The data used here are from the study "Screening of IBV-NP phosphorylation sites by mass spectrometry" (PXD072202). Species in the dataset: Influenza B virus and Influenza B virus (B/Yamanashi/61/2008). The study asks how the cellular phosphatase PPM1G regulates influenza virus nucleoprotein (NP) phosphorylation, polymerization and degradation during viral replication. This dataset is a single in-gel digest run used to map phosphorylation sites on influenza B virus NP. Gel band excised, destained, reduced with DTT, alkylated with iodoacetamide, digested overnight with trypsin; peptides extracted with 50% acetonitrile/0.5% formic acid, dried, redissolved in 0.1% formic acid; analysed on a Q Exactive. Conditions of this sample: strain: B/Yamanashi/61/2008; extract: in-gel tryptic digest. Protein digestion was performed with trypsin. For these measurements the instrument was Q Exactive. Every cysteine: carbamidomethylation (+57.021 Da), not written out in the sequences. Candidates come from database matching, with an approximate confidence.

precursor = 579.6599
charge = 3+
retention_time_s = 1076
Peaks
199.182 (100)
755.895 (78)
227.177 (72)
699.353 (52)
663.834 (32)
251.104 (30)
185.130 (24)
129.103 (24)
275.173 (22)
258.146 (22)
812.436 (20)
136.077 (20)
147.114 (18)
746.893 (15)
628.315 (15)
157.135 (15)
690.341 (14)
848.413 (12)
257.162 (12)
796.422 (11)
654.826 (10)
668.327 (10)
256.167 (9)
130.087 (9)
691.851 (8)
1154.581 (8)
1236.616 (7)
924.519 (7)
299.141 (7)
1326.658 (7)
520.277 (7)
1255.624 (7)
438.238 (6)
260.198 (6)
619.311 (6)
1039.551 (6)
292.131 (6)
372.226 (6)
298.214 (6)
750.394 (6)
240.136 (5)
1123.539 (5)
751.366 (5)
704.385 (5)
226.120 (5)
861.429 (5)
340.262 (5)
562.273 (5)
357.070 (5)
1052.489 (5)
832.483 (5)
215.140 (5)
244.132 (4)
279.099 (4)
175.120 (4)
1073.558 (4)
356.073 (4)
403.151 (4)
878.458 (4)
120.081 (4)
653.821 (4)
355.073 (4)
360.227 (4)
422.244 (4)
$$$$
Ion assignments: 147.114 is y1, 275.173 is y2, 438.238 is y3, 668.327 is y5, 796.422 is y6, 924.519 is y7, 1039.551 is y8, 520.277 is y8 2+, 1154.581 is y9, 1255.624 is y10, 628.315 is y10 2+, 1326.658 is y11, 663.834 is y11 2+, 699.353 is y12 2+, 755.895 is y13 2+, 812.436 is y14 2+, 227.177 is b2, 340.262 is b3, 129.103 is y1-H2O, 130.087 is y1-NH3, 257.162 is y2-H2O, 258.146 is y2-NH3, 619.311 is y10-H2O 2+, 654.826 is y11-H2O 2+, 690.341 is y12-H2O 2+, 746.893 is y13-H2O 2+, 199.182 is a2, 157.135 is int. LA-CO, 185.130 is int. LA, 244.132 is int. DK, 256.167 is int. LAA, 292.131 is int. YQ, 298.214 is int. LLA, 372.226 is int. DKK, 403.151 is int. ATDD, 136.077 is Imm-Y
Interpretation: ILLAATDDKKTEYQK
Probability: 0.99
Modifications: none
Calculated mass: 1735.9356 Da
Bond coverage: 13 of 14
Organism: Influenza B